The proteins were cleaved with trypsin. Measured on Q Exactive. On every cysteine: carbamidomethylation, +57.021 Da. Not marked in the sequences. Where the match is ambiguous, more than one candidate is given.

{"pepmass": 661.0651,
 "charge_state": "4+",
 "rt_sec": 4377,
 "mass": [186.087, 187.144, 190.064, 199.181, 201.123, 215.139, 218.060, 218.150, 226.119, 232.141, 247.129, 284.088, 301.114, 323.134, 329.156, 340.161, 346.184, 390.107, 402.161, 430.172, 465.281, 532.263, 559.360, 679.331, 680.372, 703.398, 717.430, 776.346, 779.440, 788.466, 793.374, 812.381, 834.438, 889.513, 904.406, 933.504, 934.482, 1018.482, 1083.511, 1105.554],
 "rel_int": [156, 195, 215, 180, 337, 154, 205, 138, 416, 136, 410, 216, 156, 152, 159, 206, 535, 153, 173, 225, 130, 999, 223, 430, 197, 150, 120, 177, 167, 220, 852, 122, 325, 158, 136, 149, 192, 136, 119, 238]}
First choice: ITIHTCIEDHQFQPQNFWNGR
Reliability: fairly high
Elemental formula: C117H169N35O34S | Theoretical neutral mass: 2640.2292 Da | Precursor mass error: +0.8 ppm | Backbone bonds with an ion: 9 of 20 | Precursor neutral mass: 2640.231 Da | Order not shown by the fragments: I1-T2, I3-H4, T5-D9, H10-Q13, P14-Q15, G20-R21
Assignments:
  232.141 y2
  346.184 y3
  532.263 y4
  679.331 y5
  793.374 y6
  1018.482 y8
  215.139 b2
  465.281 b4
  1083.511 b9
  812.381 b13(2+)
  329.156 y3-NH3
  776.346 y6-NH3
  904.406 y7-NH3
  187.144 a2
  226.119 int. QP
  340.161 int. PQN